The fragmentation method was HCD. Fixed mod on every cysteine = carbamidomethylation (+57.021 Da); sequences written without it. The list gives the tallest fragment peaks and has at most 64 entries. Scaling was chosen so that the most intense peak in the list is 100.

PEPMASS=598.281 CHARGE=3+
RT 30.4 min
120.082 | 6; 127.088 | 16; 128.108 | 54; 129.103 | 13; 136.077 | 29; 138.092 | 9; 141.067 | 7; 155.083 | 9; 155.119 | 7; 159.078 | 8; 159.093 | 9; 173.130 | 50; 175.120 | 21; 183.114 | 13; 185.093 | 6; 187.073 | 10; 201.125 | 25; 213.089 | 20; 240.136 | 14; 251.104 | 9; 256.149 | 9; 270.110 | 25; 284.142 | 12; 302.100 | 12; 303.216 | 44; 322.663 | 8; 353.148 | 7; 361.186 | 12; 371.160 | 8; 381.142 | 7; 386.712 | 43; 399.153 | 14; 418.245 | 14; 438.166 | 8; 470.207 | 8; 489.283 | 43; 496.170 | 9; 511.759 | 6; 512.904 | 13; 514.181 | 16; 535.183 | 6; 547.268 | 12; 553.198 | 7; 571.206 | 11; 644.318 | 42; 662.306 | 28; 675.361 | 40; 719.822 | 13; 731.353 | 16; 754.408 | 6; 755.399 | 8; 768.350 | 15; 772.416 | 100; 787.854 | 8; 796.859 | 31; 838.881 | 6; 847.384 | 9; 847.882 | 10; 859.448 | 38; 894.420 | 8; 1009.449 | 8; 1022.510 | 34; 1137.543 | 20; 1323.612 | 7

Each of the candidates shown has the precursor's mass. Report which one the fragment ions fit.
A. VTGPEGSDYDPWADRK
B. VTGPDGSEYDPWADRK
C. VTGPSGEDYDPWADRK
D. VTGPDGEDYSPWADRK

Final answer: D, VTGPDGEDYSPWADRK. Match counts for b and y ions: 11 for A, 13 for B, 11 for C and 17 for D.

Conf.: firm
Fragment annotation:
| m/z | ion |
|---|---|
| 303.216 | y2 |
| 418.245 | y3 |
| 489.283 | y4 |
| 675.361 | y5 |
| 772.416 | y6 |
| 386.712 | y6++ |
| 859.448 | y7 |
| 1022.510 | y8 |
| 511.759 | y8++ |
| 1137.543 | y9 |
| 1323.612 | y11 |
| 662.306 | y11++ |
| 719.822 | y12++ |
| 768.350 | y13++ |
| 796.859 | y14++ |
| 847.384 | y15++ |
| 201.125 | b2 |
| 129.103 | y1-H2O |
| 754.408 | y6-H2O |
| 787.854 | y14-H2O++ |
| 183.114 | b2-H2O |
| 240.136 | b3-H2O |
| 173.130 | a2 |
| 127.088 | int(GP-CO) |
| 141.067 | int(TG-H2O) |
| 155.083 | int(GP) |
| 159.078 | int(TG) |
| 185.093 | int(SP) |
| 187.073 | int(GE) |
| 213.089 | int(PD) |
| 251.104 | int(YS) |
| 256.149 | int(PW-CO) |
| 270.110 | int(GPD) |
| 284.142 | int(PW) |
| 302.100 | int(DGE) |
| 371.160 | int(TGPD) |
| 399.153 | int(PDGE) |
| 470.207 | int(PWAD) |
| 514.181 | int(PDGED) |
| 136.077 | Y immonium |
| 159.093 | W immonium |
| 847.882 | y15++ 13C |